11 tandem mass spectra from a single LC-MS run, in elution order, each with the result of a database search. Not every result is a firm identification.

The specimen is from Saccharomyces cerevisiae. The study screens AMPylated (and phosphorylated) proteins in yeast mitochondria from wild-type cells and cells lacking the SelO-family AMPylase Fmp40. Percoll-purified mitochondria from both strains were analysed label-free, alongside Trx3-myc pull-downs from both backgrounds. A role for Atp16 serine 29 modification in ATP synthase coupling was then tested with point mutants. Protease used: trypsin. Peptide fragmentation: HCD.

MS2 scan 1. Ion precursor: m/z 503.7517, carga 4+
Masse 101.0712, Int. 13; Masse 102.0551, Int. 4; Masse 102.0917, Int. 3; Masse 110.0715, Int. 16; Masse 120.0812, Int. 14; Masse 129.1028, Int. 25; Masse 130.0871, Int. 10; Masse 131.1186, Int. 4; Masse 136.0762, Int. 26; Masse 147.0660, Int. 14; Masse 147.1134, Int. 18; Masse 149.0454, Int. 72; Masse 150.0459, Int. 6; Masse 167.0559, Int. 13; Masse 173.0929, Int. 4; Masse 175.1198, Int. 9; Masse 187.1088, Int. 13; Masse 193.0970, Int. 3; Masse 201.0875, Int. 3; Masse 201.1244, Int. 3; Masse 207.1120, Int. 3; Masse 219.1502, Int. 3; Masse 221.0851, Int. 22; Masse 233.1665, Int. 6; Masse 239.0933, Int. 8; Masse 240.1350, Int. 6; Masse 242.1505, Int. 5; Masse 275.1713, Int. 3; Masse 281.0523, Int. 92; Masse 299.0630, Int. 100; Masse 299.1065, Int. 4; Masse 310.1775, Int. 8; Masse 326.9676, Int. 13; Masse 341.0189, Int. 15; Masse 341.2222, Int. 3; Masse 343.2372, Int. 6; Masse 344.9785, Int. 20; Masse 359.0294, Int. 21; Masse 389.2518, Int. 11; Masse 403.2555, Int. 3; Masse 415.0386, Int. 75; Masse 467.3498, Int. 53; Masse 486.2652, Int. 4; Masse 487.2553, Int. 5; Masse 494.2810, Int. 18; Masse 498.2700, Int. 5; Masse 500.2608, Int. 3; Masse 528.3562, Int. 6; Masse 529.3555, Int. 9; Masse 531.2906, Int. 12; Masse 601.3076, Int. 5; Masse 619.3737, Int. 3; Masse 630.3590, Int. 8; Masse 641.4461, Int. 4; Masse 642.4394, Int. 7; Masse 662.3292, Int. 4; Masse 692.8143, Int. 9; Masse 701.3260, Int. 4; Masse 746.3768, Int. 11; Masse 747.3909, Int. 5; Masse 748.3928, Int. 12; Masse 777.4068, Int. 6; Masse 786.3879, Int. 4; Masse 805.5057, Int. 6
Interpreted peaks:
y1 +K: 147.1134
y2 +Y: 310.1775
y5 +SQH: 662.3292
y11++: 701.3260
b2 +LQ: 242.1505
b5 +AQG: 498.2700
y1-H2O: 129.1028
y1-NH3: 130.0871
y11-NH3++: 692.8143
Imm-Q: 101.0712
Imm-H: 110.0715
Imm-Y: 136.0762
Candidate sequences:
- LQAQGLQNMTHQSQHYK, 90%
Monoisotopic mass: 2010.9694 Da
Observed mass: 2010.978 Da
Residues the ladder does not order: L1-Q2, A3-G5, Q7-Q12, S13-H15

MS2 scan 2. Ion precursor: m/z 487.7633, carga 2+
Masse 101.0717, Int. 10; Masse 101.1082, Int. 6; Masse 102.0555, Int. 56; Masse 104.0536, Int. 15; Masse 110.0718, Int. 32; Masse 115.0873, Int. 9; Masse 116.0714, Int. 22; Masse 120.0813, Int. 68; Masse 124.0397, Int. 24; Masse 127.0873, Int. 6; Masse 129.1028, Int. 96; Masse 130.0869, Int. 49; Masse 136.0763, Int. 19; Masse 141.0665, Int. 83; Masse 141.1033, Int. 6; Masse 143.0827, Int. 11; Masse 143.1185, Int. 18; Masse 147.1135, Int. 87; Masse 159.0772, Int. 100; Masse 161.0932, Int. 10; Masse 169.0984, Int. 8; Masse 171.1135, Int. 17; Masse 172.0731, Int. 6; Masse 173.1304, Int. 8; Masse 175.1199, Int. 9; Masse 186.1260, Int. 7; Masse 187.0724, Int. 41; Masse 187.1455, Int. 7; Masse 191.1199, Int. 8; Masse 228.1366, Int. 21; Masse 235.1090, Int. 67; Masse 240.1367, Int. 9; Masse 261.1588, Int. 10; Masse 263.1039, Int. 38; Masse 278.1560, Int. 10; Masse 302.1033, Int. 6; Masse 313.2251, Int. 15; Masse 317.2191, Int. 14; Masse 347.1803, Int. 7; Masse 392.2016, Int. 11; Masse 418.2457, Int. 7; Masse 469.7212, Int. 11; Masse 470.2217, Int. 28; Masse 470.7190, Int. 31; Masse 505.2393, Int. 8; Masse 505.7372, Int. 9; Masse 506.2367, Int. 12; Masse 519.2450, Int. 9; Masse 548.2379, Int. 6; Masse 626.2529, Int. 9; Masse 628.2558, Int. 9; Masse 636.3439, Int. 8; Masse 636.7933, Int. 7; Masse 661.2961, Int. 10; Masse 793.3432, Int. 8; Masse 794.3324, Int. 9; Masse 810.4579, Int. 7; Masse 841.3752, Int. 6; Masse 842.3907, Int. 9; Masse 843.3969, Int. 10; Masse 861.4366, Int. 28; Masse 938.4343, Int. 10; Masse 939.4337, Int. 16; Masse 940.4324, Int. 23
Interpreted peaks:
y1 +K: 147.1135
y2 +N: 261.1588
y8: 861.4366
b2 +IG: 171.1135
y1-H2O: 129.1028
y1-NH3: 130.0869
a2: 143.1185
Imm-K: 101.1082
Imm-E: 102.0555
Candidate sequences:
- IGELDSVNK, 98%
Monoisotopic mass: 973.5080 Da
Observed mass: 973.512 Da
Residues the ladder does not order: E3-V7

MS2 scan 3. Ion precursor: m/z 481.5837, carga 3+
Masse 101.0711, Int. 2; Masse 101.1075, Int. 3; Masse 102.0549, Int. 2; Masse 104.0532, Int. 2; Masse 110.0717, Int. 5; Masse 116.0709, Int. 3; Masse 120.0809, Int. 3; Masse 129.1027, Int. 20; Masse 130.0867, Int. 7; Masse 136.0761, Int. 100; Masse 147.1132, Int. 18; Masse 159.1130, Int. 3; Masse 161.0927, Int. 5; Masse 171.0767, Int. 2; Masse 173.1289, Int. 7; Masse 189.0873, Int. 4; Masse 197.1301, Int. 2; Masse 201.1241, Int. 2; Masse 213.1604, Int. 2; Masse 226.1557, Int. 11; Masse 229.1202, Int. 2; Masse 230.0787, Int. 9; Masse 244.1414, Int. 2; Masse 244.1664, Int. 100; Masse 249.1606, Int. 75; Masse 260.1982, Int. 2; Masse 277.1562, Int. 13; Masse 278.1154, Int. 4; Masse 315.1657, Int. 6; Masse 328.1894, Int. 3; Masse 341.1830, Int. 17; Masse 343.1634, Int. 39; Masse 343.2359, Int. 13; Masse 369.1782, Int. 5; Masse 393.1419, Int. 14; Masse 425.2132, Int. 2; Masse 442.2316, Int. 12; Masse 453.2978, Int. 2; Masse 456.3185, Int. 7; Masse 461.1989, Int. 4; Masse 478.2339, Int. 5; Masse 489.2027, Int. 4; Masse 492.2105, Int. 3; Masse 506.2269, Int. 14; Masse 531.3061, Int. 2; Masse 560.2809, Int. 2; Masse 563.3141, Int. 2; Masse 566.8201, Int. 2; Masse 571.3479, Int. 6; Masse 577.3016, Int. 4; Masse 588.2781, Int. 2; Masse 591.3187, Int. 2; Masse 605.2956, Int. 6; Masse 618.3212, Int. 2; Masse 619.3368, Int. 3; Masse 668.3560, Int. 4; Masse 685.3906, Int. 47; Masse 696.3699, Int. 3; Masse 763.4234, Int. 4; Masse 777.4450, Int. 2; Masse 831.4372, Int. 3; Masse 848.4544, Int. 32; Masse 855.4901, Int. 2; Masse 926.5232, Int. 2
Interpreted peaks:
y1 +K: 147.1132
y2 +L: 260.1982
y5 +DIM: 619.3368
y7 +HV: 855.4901
y8 +A: 926.5232
y10++ +AQ: 563.3141
b2 +TS: 189.0873
y1-H2O: 129.1027
y1-NH3: 130.0867
b2-H2O: 171.0767
b9-H2O++: 461.1989
a2: 161.0927
Imm-Q: 101.0711
Imm-K: 101.1075
Imm-E: 102.0549
Imm-M: 104.0532
Imm-H: 110.0717
Candidate sequences:
- TSEAQAHVDIMLK, 90%
Monoisotopic mass: 1441.7235 Da
Observed mass: 1441.729 Da
Residues the ladder does not order: T1-S2, A4-Q5, H7-V8, D9-M11

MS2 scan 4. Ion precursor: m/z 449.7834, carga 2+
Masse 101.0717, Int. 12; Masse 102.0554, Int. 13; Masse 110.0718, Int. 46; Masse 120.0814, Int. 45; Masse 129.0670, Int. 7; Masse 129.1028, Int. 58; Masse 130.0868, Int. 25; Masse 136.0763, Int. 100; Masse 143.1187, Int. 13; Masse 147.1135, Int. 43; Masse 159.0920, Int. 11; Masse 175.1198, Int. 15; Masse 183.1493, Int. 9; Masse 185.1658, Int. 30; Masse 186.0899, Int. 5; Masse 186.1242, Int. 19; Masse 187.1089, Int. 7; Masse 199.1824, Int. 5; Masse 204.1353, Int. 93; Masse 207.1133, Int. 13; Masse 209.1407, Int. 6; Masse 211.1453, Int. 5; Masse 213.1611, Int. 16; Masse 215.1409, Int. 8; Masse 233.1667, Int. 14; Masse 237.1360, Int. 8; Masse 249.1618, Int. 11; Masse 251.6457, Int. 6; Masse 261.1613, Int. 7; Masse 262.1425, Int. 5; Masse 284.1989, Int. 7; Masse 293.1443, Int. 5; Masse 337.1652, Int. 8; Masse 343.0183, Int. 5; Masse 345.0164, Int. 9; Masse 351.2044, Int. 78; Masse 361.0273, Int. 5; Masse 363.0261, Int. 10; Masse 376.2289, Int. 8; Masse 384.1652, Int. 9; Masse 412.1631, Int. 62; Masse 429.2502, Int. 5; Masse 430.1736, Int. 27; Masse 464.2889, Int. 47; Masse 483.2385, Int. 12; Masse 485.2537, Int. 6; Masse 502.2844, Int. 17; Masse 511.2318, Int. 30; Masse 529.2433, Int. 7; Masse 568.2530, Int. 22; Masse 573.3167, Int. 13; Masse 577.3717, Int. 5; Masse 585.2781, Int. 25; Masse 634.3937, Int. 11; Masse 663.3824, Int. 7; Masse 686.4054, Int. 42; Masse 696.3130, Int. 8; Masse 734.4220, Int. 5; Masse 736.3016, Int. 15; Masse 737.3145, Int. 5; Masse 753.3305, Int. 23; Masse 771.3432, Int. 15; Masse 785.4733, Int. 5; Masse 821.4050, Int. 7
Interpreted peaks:
y1 +R: 175.1198
y4 +PMV: 502.2844
y4++: 251.6457
y5 +A: 573.3167
y6 +L: 686.4054
y7 +V: 785.4733
b2 +LV: 213.1611
y4-NH3: 485.2537
a2: 185.1658
Candidate sequences:
- LVLAPMVR, 90%
Monoisotopic mass: 897.5470 Da
Observed mass: 897.552 Da
Residues the ladder does not order: P5-V7
Another precursor seems to contribute: EYHVGQGLLFGK [z=3] - y1 147.1135, y2 204.1353, y3 351.2044, b3 430.1736, y4 464.2889, b4 529.2433, y5 577.3717, y6 634.3937, b7 771.3432

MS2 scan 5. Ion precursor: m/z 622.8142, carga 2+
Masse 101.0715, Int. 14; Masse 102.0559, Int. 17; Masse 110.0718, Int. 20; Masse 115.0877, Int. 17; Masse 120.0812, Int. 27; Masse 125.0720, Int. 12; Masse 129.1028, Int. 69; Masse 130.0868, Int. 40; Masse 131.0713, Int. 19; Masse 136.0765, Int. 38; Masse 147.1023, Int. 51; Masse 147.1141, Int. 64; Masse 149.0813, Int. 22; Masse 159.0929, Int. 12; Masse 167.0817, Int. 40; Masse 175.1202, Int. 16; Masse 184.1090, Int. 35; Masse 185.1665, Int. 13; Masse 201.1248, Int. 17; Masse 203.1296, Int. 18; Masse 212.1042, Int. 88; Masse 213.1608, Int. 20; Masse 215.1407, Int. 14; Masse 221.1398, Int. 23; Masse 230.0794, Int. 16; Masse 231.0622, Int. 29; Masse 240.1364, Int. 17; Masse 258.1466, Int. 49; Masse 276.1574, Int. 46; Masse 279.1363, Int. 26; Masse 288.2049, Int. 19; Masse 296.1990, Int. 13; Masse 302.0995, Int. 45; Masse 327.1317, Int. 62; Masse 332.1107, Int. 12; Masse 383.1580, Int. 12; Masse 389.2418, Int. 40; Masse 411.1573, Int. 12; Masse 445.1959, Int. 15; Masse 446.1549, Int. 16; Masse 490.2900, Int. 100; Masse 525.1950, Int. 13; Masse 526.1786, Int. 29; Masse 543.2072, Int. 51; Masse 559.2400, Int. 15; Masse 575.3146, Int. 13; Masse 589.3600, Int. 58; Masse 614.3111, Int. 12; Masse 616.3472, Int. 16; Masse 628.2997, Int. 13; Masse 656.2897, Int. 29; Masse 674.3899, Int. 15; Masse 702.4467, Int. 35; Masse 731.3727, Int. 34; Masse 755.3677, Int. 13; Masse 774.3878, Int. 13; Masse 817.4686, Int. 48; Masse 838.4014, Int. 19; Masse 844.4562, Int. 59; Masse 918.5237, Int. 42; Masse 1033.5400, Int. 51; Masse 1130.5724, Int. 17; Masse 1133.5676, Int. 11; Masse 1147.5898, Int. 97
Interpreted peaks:
y1 +R: 175.1202
y2 +L: 288.2049
y5 +VND: 616.3472
y6 +D: 731.3727
y7 +I: 844.4562
b2 +DD: 231.0622
b3 +A: 302.0995
b4-H2O: 383.1580
Candidate sequences:
- DDAVIDVNDLR, 90%
Monoisotopic mass: 1243.6044 Da
Observed mass: 1243.614 Da
Residues the ladder does not order: V7-D9

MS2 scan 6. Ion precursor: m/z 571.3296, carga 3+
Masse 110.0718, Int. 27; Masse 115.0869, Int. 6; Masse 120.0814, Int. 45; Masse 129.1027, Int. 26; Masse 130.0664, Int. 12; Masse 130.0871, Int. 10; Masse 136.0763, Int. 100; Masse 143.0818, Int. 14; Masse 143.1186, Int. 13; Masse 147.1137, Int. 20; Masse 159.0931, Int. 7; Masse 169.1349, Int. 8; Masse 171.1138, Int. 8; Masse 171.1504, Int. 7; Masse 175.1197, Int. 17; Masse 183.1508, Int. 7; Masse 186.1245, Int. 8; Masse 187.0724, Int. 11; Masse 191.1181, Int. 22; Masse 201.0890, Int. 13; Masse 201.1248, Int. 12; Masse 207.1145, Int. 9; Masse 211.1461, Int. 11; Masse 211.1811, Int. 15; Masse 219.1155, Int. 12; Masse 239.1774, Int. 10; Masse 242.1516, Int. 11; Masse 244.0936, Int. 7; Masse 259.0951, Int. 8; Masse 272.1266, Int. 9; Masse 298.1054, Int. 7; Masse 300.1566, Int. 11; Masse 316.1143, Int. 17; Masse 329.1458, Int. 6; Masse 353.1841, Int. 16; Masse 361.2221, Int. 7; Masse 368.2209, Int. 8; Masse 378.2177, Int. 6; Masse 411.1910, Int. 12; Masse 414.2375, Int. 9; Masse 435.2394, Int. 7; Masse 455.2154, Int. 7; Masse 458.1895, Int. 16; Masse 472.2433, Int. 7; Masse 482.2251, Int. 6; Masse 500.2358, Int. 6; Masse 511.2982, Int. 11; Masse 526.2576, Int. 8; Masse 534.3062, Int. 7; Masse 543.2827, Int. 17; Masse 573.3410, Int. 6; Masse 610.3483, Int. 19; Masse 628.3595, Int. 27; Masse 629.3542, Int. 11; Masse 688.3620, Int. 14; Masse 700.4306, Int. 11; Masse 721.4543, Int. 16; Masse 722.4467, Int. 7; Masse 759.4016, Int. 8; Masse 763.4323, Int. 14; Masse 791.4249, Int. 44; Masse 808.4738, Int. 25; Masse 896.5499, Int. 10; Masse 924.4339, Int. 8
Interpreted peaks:
y1 +K: 147.1137
y4 +HVQ: 511.2982
y6++ +PI: 361.2221
y7 +S: 808.4738
b5: 628.3595
b6 +Y: 791.4249
y1-H2O: 129.1027
y1-NH3: 130.0871
y9-NH3++: 534.3062
b5-H2O: 610.3483
a6: 763.4323
internal SPIH: 435.2394
Imm-H: 110.0718
Imm-Y: 136.0763
Imm-W: 159.0931
Candidate sequences:
- RAIWTYISPIHVQK, 90%
Monoisotopic mass: 1710.9570 Da
Observed mass: 1710.967 Da
Residues the ladder does not order: R1-T5, P9-I10, H11-Q13

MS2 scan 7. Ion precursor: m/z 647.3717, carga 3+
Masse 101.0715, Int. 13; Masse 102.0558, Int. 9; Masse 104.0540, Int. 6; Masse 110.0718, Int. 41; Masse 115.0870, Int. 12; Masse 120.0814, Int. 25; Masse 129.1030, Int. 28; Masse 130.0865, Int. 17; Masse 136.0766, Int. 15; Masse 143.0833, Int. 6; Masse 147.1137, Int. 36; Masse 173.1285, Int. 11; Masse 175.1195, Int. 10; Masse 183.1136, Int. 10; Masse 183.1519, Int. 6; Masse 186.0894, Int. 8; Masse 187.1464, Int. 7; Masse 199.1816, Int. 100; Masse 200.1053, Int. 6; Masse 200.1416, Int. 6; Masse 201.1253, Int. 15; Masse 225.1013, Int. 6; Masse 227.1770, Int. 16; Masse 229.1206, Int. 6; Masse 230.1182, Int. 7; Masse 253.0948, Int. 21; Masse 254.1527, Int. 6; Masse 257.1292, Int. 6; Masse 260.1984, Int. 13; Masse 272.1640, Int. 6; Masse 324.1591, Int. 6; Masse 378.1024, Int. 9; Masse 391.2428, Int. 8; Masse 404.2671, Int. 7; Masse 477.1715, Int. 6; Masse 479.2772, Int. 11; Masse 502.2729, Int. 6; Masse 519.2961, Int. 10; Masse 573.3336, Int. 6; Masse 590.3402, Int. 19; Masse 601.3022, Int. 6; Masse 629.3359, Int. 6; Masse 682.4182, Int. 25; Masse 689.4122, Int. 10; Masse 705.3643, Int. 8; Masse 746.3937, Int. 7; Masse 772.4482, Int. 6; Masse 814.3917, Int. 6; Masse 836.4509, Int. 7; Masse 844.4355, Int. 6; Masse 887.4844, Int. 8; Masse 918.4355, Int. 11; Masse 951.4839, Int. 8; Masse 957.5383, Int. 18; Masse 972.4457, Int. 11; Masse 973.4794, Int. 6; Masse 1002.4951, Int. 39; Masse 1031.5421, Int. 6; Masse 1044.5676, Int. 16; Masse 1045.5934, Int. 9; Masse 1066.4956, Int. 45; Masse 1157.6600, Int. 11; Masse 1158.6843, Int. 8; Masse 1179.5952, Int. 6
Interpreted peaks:
y1 +K: 147.1137
y3 +TR: 404.2671
y4 +D: 519.2961
y8: 957.5383
y8++: 479.2772
y9 +S: 1044.5676
y10 +L: 1157.6600
b2 +AA: 143.0833
b3 +S: 230.1182
y1-H2O: 129.1030
y1-NH3: 130.0865
y4-NH3: 502.2729
a2: 115.0870
Imm-E: 102.0558
Candidate sequences:
- AASLANAAILSPEVIDTRK, 90%
Monoisotopic mass: 1939.0738 Da
Observed mass: 1939.093 Da
Residues the ladder does not order: L4-I9, P12-I15, T17-R18

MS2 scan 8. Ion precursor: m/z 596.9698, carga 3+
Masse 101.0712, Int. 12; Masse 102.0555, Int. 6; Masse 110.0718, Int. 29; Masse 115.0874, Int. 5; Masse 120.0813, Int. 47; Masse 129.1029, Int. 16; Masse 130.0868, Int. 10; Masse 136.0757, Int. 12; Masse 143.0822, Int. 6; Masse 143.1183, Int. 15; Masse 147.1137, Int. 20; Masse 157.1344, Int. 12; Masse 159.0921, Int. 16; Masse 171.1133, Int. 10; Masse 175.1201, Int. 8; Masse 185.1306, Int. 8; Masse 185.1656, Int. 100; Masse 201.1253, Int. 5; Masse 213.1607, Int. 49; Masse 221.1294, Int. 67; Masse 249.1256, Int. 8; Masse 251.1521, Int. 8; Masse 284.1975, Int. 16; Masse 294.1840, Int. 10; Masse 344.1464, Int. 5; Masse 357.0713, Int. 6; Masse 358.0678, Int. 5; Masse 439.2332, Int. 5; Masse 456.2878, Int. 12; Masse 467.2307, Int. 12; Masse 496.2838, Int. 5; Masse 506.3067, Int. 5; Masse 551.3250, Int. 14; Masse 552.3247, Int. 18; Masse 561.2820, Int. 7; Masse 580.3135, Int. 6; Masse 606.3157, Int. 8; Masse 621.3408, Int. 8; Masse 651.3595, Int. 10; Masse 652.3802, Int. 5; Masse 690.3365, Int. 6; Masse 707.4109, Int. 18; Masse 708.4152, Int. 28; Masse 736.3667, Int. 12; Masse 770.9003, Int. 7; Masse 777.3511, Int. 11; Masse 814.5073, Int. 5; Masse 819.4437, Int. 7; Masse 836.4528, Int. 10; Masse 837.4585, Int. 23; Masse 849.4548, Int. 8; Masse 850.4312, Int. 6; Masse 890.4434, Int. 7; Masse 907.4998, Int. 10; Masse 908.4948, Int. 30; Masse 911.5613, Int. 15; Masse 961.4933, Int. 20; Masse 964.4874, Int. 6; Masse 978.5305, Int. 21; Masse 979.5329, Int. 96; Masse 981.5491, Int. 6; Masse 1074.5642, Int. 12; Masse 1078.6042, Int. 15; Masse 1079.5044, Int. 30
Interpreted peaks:
y1 +K: 147.1137
y4 +NNW: 561.2820
y6 +SE: 777.3511
y7 +L: 890.4434
y9 +LA: 1074.5642
y10++ +H: 606.3157
y13++ +SEL: 770.9003
b2 +TF: 249.1256
y1-H2O: 129.1029
y1-NH3: 130.0868
a2: 221.1294
internal SELH: 467.2307
Imm-E: 102.0555
Imm-H: 110.0718
Imm-F: 120.0813
Imm-W: 159.0921
Candidate sequences:
- TFSELHLALSENNWK, 99%
Monoisotopic mass: 1787.8842 Da
Observed mass: 1787.888 Da
Residues the ladder does not order: T1-F2, S3-L5, L7-A8, S10-E11, N12-W14

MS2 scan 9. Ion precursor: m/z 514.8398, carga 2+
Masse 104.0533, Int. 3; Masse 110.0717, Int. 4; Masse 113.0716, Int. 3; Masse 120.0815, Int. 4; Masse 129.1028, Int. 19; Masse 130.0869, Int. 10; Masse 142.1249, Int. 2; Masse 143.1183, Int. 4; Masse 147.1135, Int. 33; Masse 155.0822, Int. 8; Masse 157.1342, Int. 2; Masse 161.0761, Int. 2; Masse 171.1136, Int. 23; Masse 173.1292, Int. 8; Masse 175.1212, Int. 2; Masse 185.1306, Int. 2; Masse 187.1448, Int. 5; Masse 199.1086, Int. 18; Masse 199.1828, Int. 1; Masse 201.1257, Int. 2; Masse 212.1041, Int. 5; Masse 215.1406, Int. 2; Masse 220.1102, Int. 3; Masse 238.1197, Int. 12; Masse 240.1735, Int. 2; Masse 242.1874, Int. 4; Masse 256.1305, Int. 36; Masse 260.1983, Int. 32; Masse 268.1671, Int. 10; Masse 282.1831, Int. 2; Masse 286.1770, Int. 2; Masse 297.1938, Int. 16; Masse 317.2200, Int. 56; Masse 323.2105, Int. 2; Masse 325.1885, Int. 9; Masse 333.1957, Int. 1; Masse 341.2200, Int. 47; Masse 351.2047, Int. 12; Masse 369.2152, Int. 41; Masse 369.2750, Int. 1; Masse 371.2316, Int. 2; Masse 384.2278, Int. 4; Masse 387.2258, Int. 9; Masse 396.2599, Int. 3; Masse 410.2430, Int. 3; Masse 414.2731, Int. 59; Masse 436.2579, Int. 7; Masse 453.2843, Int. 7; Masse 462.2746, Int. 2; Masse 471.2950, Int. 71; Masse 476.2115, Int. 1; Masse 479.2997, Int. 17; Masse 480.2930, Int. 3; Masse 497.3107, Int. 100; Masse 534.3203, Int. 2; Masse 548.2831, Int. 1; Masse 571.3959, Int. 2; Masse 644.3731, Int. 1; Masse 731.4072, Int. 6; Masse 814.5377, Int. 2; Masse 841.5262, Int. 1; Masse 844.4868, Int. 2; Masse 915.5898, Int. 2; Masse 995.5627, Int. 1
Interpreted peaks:
y1 +K: 147.1135
y8: 814.5377
y9 +T: 915.5898
b2 +IT: 215.1406
y1-H2O: 129.1028
y1-NH3: 130.0869
y2-NH3: 201.1257
a2: 187.1448
Candidate sequences:
- ITSGLLILAK, 45%
Observed mass: 1027.665 Da

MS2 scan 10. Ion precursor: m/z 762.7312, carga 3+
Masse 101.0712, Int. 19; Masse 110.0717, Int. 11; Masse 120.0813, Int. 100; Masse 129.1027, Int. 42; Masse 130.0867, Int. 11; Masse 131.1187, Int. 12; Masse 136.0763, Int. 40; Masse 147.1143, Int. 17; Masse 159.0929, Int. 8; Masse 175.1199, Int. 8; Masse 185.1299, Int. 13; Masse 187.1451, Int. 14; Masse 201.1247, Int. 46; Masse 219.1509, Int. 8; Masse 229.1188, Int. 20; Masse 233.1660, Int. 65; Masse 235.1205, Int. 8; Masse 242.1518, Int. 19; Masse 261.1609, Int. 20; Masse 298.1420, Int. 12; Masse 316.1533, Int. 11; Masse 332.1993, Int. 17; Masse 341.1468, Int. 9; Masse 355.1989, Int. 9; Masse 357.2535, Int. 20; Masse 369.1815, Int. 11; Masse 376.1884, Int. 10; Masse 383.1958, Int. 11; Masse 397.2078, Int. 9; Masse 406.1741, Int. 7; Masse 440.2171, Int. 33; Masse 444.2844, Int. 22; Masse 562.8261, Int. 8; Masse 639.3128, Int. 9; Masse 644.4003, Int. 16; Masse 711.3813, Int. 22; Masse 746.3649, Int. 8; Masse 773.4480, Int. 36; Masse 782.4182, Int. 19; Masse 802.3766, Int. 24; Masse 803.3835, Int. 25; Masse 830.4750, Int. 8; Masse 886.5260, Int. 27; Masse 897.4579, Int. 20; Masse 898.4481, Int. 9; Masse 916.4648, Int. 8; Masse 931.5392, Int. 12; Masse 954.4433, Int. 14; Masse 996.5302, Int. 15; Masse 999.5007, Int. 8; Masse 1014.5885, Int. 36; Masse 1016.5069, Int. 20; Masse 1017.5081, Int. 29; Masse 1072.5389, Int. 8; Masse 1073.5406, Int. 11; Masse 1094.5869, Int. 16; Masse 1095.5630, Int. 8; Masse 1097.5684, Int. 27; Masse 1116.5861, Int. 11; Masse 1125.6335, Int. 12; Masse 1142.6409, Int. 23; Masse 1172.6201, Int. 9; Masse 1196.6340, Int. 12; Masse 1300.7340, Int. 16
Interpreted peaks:
y1 +K: 147.1143
y3 +YS: 397.2078
y5 +NQ: 639.3128
y6 +Y: 802.3766
y8 +TI: 1016.5069
b2 +FI: 261.1609
b3 +D: 376.1884
b9: 1072.5389
y1-H2O: 129.1027
y1-NH3: 130.0867
y7-H2O: 897.4579
y9-H2O: 1097.5684
y10-H2O: 1196.6340
a2: 233.1660
internal PDQ: 341.1468
internal YNQ: 406.1741
internal PDQV: 440.2171
Imm-Q: 101.0712
Imm-F: 120.0813
Imm-Y: 136.0763
Candidate sequences:
- FIDLDKPDQVVTIYNQYSK, 90%
Monoisotopic mass: 2285.1580 Da
Observed mass: 2285.172 Da
Residues the ladder does not order: F1-I2, L4-Q9, T12-I13, N15-Q16, Y17-S18

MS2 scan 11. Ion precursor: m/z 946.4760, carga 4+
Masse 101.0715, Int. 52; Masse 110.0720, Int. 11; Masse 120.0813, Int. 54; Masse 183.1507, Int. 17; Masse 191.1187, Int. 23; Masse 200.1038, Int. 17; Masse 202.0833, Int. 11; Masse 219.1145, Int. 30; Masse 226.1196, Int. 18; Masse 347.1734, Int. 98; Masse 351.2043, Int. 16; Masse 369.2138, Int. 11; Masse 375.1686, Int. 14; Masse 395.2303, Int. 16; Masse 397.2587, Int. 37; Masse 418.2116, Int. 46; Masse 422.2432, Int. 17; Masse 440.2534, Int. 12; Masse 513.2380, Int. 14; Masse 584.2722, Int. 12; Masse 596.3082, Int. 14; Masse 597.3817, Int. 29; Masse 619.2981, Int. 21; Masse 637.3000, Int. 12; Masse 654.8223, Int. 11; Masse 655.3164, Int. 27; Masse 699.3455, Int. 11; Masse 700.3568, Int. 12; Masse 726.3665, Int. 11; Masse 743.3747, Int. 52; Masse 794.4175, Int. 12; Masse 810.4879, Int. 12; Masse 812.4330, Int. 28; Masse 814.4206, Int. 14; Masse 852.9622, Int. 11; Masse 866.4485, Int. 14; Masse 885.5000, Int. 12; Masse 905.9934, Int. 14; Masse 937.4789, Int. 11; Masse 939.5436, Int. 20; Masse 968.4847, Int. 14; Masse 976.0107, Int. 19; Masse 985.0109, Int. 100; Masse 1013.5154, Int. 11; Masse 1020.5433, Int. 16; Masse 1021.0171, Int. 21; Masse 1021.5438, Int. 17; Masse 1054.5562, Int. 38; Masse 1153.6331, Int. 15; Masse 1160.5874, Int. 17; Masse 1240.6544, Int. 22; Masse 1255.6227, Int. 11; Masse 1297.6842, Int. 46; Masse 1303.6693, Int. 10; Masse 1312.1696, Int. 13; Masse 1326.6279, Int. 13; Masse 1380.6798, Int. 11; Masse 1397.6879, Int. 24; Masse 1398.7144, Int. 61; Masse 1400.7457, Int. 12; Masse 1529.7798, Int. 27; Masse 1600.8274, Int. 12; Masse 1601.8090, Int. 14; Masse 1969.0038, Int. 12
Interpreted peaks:
y3 +HLK: 397.2587
y5 +SI: 597.3817
y7 +NV: 810.4879
y8 +E: 939.5436
y9 +D: 1054.5562
y10 +V: 1153.6331
y11 +S: 1240.6544
y12 +G: 1297.6842
y13 +T: 1398.7144
y14 +M: 1529.7798
y15 +A: 1600.8274
y19: 1969.0038
y19++: 985.0109
y20++ +A: 1020.5433
y26++: 1312.1696
b2 +AF: 219.1145
b3 +Q: 347.1734
b4 +A: 418.2116
b7 +PPS: 699.3455
b8 +I: 812.4330
b10 +SN: 1013.5154
b11 +F: 1160.5874
y19-H2O++: 976.0107
y26-NH3++: 1303.6693
b8-H2O: 794.4175
a2: 191.1187
internal QA: 200.1038
internal SN: 202.0833
internal PQ: 226.1196
internal PLGT: 369.2138
internal PPSI: 395.2303
internal PLGTA: 440.2534
internal PQGTE: 513.2380
internal PQGTEA: 584.2722
internal PPSISN: 596.3082
Imm-Q: 101.0715
Imm-H: 110.0720
Imm-F: 120.0813
Candidate sequences:
- AFQAPPSISNFPQGTEAAPLGTAMTGSVDENVSIHLK, 99%
Monoisotopic mass: 3781.8621 Da
Observed mass: 3781.875 Da
Residues the ladder does not order: A1-F2, P5-S7, S9-N10, P12-A17, P19-T22, N31-V32, S33-I34, H35-K37